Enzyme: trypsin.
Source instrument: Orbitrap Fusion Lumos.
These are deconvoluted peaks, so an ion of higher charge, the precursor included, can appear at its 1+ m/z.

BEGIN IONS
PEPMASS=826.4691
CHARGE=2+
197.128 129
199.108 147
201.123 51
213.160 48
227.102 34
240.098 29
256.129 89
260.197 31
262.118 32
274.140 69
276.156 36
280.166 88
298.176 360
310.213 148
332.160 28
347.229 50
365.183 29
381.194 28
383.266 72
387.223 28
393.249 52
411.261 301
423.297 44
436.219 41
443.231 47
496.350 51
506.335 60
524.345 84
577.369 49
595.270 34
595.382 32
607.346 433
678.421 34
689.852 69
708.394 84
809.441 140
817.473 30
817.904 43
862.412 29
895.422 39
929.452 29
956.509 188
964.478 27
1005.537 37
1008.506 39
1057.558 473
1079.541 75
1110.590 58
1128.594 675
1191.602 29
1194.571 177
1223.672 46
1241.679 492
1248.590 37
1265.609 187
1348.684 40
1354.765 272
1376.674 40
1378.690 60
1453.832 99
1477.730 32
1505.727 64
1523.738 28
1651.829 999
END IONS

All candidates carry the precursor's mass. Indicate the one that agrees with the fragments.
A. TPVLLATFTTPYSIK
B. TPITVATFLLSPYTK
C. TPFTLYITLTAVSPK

A, which is TPVLLATFTTPYSIK.

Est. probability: 0.99
Fragment matches:
- 260.197: y2 +IK
- 347.229: y3 +S
- 607.346: y5 +PY
- 708.394: y6 +T
- 809.441: y7 +T
- 956.509: y8 +F
- 1057.558: y9 +T
- 1128.594: y10 +A
- 1241.679: y11 +L
- 1354.765: y12 +L
- 1453.832: y13 +V
- 199.108: b2 +TP
- 298.176: b3 +V
- 411.261: b4 +L
- 524.345: b5 +L
- 595.382: b6 +A
- 1110.590: y10-H2O
- 1223.672: y11-H2O
- 280.166: b3-H2O
- 393.249: b4-H2O
- 506.335: b5-H2O
- 577.369: b6-H2O
- 678.421: b7-H2O
- 383.266: a4
- 496.350: a5
- 197.128: int(PV)
- 201.123: int(SI)
- 213.160: int(VL)
- 310.213: int(PVL)
- 423.297: int(PVLL)